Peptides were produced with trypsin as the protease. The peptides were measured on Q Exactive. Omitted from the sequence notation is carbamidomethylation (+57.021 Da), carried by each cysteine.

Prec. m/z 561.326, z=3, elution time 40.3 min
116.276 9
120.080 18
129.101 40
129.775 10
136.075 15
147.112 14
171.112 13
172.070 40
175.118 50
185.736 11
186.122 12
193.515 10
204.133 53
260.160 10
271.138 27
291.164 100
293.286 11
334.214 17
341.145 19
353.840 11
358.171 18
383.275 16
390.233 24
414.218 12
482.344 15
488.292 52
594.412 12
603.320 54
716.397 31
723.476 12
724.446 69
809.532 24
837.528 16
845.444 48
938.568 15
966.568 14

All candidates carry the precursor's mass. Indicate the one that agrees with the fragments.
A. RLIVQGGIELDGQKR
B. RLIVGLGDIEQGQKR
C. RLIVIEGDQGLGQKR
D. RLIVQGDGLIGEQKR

A.

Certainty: 0.99
Labelled peaks: 175.118 y1+; 488.292 y4+; 603.320 y5+; 716.397 y6+; 845.444 y7+; 383.275 b3+; 482.344 b4+; 334.214 b6++; 724.446 b7+; 837.528 b8+; 966.568 b9+; 414.218 y7-H2O++; 809.532 a8+; 171.112 int(GI)